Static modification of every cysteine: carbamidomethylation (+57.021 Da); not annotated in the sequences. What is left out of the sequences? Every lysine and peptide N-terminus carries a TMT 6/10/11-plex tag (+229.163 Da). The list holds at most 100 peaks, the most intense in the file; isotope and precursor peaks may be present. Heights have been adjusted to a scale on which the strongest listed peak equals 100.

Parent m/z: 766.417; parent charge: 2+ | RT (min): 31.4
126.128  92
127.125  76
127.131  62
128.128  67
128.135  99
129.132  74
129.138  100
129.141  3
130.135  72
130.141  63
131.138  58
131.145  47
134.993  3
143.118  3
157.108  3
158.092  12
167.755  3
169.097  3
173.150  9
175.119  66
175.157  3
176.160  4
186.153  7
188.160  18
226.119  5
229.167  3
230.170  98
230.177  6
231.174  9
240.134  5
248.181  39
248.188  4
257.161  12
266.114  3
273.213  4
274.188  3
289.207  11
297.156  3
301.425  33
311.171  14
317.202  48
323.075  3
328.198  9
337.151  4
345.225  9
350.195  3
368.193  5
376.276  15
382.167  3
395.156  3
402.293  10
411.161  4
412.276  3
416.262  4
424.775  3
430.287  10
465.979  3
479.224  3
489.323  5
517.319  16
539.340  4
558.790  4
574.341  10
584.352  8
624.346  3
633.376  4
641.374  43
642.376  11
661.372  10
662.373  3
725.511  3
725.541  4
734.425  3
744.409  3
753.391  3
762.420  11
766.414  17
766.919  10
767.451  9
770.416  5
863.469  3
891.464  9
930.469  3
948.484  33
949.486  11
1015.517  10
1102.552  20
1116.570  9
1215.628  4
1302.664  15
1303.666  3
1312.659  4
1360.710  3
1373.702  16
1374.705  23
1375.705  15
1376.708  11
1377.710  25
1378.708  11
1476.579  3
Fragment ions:
y(1) +R	175.12
y(2) +V	274.19
y(3) +A	345.23
y(4) +A	416.26
y(6) +PA	584.35
y(7) +G	641.37
y(8) +E	770.42
y(11) +GST	1015.52
y(12) +S	1102.55
y(13) +L	1215.63
b(1) +S	317.20
b(2) +L	430.29
b(3) +S	517.32
b(4) +G	574.34
b(5) +S	661.37
b(6) +T	762.42
b(7) +E	891.46
b(8) +G	948.48
b(10) +PA	1116.57
y(1)-H2O	157.11
y(1)-NH3	158.09
y(2)-NH3	257.16
y(3)-NH3	328.20
y(7)-NH3	624.35
y(8)-NH3	753.39
b(2)-H2O	412.28
b(6)-H2O	744.41
b(8)-H2O	930.47
a(1)	289.21
a(2)	402.29
a(3)	489.32
a(5)	633.38
a(6)	734.43
a(7)	863.47
parent²⁺	766.41
PA internal	169.10
GPA internal	226.12
PAA internal	240.13
GPAA internal	297.16
PAAA internal	311.17
whole tag	230.17
reporter ion	126.13
reporter ion	127.13
reporter ion	127.13
reporter ion	128.13
reporter ion	128.14
reporter ion	129.13
reporter ion	129.14
reporter ion	129.14
reporter ion	130.14
reporter ion	130.14
reporter ion	131.14
reporter ion	131.15
whole tag isotope	231.17
y(7) isotope	642.38
b(5) isotope	662.37
parent²⁺ isotope	766.92
b(8) isotope	949.49
Potential peptides:
1) SLSGSTEGPAAAVR, probability 0.99
Modifications: only the fixed ones
Elemental formula: C61[13C]4H111N18[15N]O23
Share of listed intensity explained: 81%
Bond coverage: 12 of 13
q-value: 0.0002
Precursor neutral mass: 1530.819 Da
Stretches of unproven order: P9-A10

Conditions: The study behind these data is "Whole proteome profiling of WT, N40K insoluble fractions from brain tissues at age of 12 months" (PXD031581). Sample organism: Mus musculus. Digestion was done with trypsin. The spectra come from Q Exactive HF, and fragmentation was by HCD.